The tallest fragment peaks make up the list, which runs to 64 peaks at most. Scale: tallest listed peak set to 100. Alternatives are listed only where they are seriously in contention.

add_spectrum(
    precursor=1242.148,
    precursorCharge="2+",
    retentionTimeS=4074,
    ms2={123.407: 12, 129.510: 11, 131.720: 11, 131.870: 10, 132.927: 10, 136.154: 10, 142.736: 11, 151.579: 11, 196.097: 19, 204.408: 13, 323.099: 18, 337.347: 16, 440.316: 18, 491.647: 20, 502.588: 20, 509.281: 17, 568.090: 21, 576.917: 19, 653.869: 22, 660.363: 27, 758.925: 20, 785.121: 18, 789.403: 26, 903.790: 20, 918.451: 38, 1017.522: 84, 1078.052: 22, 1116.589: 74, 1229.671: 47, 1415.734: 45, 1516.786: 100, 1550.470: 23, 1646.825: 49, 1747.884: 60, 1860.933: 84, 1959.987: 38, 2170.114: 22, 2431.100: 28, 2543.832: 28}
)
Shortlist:
  LAEPIVNTETGEIVVEEGTVLDR [99%]
Modified residues: none
Chemical formula: C107H179N27O40
Intensity explained: 51%
Backbone bonds with an ion: 11 of 22
From protein: DNA-directed RNA polymerase subunit beta (rpoB, Q932F8)
Protein positions: 290-312
Measured neutral mass: 2482.281 Da
Peak labels:
660.363: y6
789.403: y7
918.451: y8
1017.522: y9
1116.589: y10
1229.671: y11
1415.734: y13
1516.786: y14
1860.933: y17
1959.987: y18
2170.114: y20

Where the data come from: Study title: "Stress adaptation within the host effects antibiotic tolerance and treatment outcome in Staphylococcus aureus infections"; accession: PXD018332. Sample organism: Staphylococcus aureus. The sample: extract: insoluble protein fraction, trypsin digest. The protein sample was treated with trypsin for digestion. Which instrument? Q Exactive.